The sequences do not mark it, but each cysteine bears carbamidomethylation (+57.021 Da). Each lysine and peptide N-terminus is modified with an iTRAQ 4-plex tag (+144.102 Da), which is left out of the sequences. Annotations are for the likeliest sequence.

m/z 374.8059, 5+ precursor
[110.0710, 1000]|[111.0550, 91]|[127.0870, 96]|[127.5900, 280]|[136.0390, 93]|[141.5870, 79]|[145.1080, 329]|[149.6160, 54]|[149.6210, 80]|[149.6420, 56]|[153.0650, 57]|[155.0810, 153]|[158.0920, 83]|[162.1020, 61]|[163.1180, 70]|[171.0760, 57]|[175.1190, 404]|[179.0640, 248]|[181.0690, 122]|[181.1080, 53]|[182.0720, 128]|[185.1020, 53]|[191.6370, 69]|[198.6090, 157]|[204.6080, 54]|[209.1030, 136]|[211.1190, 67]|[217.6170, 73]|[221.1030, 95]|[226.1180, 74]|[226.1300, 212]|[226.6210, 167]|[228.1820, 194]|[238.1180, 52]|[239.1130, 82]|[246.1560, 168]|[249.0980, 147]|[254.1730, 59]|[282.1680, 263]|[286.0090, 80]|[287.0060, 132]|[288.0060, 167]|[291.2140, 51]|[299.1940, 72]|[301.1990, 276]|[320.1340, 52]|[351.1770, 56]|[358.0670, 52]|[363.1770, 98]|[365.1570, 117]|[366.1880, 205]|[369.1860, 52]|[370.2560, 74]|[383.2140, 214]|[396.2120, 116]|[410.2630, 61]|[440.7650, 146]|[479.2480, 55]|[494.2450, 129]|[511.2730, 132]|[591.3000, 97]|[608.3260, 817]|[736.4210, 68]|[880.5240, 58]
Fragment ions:
m/z 175.1190: y_1
m/z 246.1560: y_2
m/z 383.2140: y_3
m/z 511.2730: y_4
m/z 608.3260: y_5
m/z 880.5240: y_6
m/z 440.7650: y_6^2
m/z 282.1680: b_1
m/z 141.5870: b_1^2
m/z 396.2120: b_2
m/z 198.6090: b_2^2
m/z 158.0920: y_1-NH3
m/z 366.1880: y_3-NH3
m/z 494.2450: y_4-NH3
m/z 591.3000: y_5-NH3
m/z 479.2480: b_3-H2O
m/z 254.1730: a_1
m/z 127.0870: internal PG-CO
m/z 155.0810: internal PG
m/z 181.1080: internal HA-CO
m/z 209.1030: internal HA
m/z 211.1190: internal TH-CO
m/z 221.1030: internal TH-H2O
m/z 226.1180: internal PQ
m/z 239.1130: internal TH
m/z 363.1770: internal PQH
m/z 370.2560: internal KP
m/z 410.2630: internal HK
m/z 110.0710: imm H
m/z 145.1080: whole tag
What it could be:
* HNTPGTTHKPQHAR - secure, 99%
Mods: only the fixed ones
Chemical formula: C74[13C]6H128N28[15N]2O22
Mass error: -1.6 ppm
Bond coverage: 8 of 13
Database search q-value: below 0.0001
Protein: Williams-Beuren syndrome critical region protein 25 (Wbscr25, Q810H9)
Position in protein: 189-202
Precursor neutral mass: 1868.993 Da

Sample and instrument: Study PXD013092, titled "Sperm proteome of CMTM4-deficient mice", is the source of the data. This sample is of Mus musculus origin. The sample: material: sperm; itraq mix: Cmtm4 knockout and wild type. The sample was digested using trypsin. Spectra from Q Exactive.